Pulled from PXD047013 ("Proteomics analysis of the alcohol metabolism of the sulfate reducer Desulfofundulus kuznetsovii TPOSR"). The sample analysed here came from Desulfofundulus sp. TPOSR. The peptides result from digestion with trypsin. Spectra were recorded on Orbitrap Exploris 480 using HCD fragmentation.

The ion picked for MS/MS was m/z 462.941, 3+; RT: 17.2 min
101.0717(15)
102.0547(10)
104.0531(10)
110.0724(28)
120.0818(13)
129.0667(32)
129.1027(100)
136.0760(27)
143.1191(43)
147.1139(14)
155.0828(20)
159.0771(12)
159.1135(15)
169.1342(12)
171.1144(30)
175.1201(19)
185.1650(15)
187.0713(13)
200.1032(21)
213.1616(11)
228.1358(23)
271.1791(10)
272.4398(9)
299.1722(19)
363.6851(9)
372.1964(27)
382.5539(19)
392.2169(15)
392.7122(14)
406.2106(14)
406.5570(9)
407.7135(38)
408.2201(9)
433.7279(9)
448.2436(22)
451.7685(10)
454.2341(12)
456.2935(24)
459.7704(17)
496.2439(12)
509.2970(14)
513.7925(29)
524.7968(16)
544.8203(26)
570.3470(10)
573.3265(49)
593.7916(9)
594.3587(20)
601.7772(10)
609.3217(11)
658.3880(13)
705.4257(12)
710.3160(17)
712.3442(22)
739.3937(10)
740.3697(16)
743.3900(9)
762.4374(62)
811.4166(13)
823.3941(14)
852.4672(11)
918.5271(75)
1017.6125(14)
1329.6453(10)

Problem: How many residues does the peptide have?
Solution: Length: 15 residues.

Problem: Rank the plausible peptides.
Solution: {"AGAVAVGVGSELTKK": 0.99}

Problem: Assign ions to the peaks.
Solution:
101.0717: a2
102.0547: Imm-E
129.0667: b2
129.1027: y1-H2O
147.1139: y1
200.1032: b3
228.1358: internal-GAV
271.1791: a4
299.1722: b4
459.7704: y9^2+
509.2970: y10^2+
544.8203: y11^2+
594.3587: y12^2+
658.3880: y14^2+
705.4257: y6
762.4374: y7
918.5271: y9
1017.6125: y10

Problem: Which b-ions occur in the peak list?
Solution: b2, b3 and b4.